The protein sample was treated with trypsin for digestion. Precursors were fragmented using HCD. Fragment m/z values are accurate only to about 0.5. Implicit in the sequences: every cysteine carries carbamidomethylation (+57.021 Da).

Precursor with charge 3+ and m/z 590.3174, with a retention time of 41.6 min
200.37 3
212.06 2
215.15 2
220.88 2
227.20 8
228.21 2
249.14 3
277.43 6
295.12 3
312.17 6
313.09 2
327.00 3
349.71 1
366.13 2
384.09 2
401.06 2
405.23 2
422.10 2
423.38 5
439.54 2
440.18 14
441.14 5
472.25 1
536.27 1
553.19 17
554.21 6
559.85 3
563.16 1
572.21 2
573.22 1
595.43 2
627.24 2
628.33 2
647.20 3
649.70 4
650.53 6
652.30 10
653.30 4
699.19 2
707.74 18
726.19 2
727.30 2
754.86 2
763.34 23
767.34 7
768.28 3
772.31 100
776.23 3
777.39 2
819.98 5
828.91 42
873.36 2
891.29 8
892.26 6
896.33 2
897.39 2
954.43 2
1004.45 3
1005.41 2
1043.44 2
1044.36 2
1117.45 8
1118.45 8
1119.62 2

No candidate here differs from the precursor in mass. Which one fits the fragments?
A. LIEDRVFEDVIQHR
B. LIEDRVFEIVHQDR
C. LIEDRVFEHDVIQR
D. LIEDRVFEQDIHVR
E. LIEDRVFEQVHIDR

The answer is LIEDRVFEDVIQHR, option A. Matching the b and y ions to the spectrum gives 21 for A, 13 for B, 13 for C, 13 for D and 13 for E.

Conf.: 99%
Ions assigned: {"y(12)++": 772.31, "y(13)++": 828.91, "y(12)-NH3++ or y(12)-H2O++": 763.34, "y(11)++": 707.74, "y(4)+": 553.19, "y(3)+": 440.18, "y(5)+": 652.30, "b(9)+": 1117.45, "b(2)+": 227.20, "y(6)+": 767.34, "y(2)+": 312.17, "y(4)+ isotope": 554.21, "y(3)+ isotope": 441.14, "y(10)++": 649.70, "y(5)+ isotope": 653.30, "y(6)+ isotope": 768.28, "y(2)-NH3+": 295.12, "y(7)+": 896.33, "y(8)+": 1043.44}